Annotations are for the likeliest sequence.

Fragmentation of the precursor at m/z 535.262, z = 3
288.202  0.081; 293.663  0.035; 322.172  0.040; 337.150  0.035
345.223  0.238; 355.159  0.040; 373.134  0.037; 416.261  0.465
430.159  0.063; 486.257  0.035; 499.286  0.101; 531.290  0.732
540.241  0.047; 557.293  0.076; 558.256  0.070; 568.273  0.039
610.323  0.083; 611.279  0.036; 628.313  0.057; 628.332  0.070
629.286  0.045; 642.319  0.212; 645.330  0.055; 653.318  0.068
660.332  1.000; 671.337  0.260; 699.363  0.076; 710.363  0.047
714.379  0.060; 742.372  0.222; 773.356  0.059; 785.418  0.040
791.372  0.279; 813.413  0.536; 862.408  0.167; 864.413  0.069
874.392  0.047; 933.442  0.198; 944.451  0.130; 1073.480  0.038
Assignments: 288.202 y2+; 345.223 y3+; 416.261 y4+; 531.290 y5+; 660.332 y6+; 791.372 y7+; 862.408 y8+; 933.442 y9+; 645.330 y12++; 430.159 b5+; 558.256 b6+; 671.337 b7+; 742.372 b8+; 813.413 b9+; 944.451 b10+; 1073.480 b11+; 642.319 y6-H2O+; 773.356 y7-H2O+; 540.241 b6-H2O+; 653.318 b7-H2O+; 714.379 a8+; 785.418 a9+; 373.134 internal-GAED; 486.257 internal-EDKI
Plausible peptides:
- GGAEDKIAAMEDAGIR: confident
Matched intensity: 85%
Cleavages seen: 11 of 15
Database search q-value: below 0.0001
Taxon: Caulobacter vibrioides
Precursor neutral mass: 1602.764 Da
Stretches of unproven order: G1-E4, I15-R16

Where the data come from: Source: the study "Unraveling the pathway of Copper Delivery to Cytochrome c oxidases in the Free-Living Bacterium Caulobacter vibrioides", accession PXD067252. Sample from Caulobacter vibrioides NA1000. Conditions of this sample: strain: NA1000; material: whole cells. enzyme=trypsin. The experiment used timsTOF Pro as its mass spectrometer.